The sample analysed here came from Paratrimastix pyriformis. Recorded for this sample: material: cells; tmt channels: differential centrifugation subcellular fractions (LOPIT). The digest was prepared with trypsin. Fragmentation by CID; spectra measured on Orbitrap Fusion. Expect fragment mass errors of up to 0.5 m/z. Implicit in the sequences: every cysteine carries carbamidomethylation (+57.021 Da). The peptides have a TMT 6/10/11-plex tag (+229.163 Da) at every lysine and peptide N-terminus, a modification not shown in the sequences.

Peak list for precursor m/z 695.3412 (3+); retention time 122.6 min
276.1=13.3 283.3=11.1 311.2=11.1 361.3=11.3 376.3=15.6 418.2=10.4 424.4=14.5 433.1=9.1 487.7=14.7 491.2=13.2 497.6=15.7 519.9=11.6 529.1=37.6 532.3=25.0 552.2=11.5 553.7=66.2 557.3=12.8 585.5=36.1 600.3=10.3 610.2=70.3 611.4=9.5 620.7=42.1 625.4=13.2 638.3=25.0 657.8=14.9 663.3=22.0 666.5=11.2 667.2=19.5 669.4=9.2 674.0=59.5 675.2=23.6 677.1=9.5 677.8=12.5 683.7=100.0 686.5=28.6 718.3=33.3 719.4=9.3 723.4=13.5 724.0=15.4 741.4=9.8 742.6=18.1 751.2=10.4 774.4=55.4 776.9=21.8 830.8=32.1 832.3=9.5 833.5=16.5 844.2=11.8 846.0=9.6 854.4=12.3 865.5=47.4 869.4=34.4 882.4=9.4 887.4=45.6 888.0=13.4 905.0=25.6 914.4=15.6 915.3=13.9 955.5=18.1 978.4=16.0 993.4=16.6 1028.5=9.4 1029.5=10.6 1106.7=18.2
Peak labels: 276.1: y2 | 418.2: y4 | 532.3: y5 | 718.3: y6 | 865.5: y7 | 978.4: y8 | 993.4: b7 | 1106.7: b8 | 553.7: b8^2 | 610.2: b9^2 | 683.7: b10^2 | 776.9: b11^2 | 869.4: b13^2 | 905.0: b14^2 | 955.5: b15^2 | 719.4: y6 M+1
Top hit: SNSADCELLFWNAATR (very likely, 90%)
Modifications: only the fixed ones | Elemental formula: C87[13C]4H139N24[15N]O29S | Calculated mass: 2082.9996 Da | Precursor error: +1.1 ppm | Matched intensity: 38% | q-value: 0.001 | From protein: 77 kDa echinoderm microtubule-associated protein (PAPYR_3191, A0ABQ8UN01) | Protein's organism: Paratrimastix pyriformis | Residues whose order the peaks leave open: S1-E7